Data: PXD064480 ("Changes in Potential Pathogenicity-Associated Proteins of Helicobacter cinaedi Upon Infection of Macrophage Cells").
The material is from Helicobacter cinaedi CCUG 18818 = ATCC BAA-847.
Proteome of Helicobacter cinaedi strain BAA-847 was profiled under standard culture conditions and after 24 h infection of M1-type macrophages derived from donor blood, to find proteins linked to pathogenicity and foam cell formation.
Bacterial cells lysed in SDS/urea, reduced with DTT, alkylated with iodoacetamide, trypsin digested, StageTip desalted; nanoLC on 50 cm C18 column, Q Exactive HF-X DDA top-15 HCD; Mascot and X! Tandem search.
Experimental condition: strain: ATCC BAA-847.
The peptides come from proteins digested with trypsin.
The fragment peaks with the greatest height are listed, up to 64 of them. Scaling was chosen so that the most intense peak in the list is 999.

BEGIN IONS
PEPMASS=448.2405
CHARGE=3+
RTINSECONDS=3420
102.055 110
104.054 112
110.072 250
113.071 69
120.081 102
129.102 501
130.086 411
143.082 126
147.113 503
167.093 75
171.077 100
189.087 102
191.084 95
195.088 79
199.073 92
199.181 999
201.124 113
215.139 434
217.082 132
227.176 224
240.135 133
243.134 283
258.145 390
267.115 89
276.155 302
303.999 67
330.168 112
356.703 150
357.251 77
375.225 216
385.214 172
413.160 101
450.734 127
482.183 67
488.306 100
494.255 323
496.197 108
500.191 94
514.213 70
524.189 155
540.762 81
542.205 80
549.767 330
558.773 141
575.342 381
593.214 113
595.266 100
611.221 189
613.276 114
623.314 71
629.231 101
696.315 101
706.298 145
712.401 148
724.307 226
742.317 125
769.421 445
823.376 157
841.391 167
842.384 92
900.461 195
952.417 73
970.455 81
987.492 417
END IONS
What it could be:
#1 ILESMGHSIVEK (confidence 0.99)
Monoisotopic mass: 1341.6962 Da | Precursor mass error: +2.6 ppm | Cleavages seen: 10 of 11 | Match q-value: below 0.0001 | Neutral mass: 1341.700 Da
Matched peaks: {"a2": 199.181, "y1": 147.113, "y1-H2O": 129.102, "y7": 769.421, "internal-LE-CO": 215.139, "y9": 987.492, "y1-NH3": 130.086, "y2-H2O": 258.145, "y5": 575.342, "y10-H2O^2": 549.767, "y9^2": 494.255, "y2": 276.155, "internal-LE": 243.134, "imm H": 110.072, "b2": 227.176, "y3": 375.225, "y8": 900.461, "y7^2": 385.214, "y6^2": 356.703, "y6": 712.401, "y10^2": 558.773, "internal-ES": 217.082, "y8^2": 450.734, "internal-SI": 201.124, "imm M": 104.054, "internal-LES": 330.168, "imm E": 102.055, "internal-ES-CO": 189.087, "internal-SMGH": 413.160, "y4": 488.306, "internal-ES-H2O": 199.073, "internal-GH": 195.088, "internal-GH-CO": 167.093}